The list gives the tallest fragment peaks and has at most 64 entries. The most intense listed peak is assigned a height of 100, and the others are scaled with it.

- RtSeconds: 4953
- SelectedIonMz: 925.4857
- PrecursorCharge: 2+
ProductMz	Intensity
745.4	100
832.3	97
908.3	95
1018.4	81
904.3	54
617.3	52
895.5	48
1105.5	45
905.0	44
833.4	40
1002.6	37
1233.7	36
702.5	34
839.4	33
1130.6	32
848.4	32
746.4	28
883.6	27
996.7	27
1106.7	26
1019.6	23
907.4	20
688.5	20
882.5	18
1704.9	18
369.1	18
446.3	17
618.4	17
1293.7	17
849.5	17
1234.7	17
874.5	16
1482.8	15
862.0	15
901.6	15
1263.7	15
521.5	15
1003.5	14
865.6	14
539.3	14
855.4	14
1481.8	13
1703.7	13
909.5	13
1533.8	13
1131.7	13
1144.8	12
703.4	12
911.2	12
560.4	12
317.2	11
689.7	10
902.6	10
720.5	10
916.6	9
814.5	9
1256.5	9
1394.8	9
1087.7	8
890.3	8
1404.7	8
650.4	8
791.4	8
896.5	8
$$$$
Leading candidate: [+57.0215]-VIVSTYQAVSGAGNEAVK
Estimated confidence: fair
Matched peaks:
745.4: y8
832.3: y9
1018.4: b9
617.3: y6
1105.5: b10
833.4: y9 iso1
1002.6: y11
1233.7: b12
702.5: b6-18
1130.6: y12
848.4: b7
746.4: y8 iso1
1106.7: b10 iso1
1019.6: b9 iso1
688.5: y7
369.1: b3
446.3: y4
618.4: y6 iso1
1293.7: y13
849.5: b7 iso1
1234.7: b12 iso1
1482.8: y15 iso1
901.6: b8-18
1003.5: y11 iso1
539.3: b5-18
1481.8: y15
1703.7: b17
1533.8: b15
1131.7: y12 iso1
703.4: b6-18 iso1
560.4: y5
317.2: y3
689.7: y7 iso1
720.5: b6
916.6: parent-18(2+)
814.5: y9-18
1394.8: y14
1404.7: b14
791.4: y16(2+)

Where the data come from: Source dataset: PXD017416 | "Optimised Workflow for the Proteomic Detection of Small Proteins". Sampled organism(s): Bacillus subtilis subsp. subtilis str. 168. The sample: strain: 168 trp+; material: cells; extract: Lys-C digest; method: LTQ Orbitrap Elite, CID. The fragmentation method was CID. Low-resolution MS/MS; allow 0.5 m/z on fragment masses.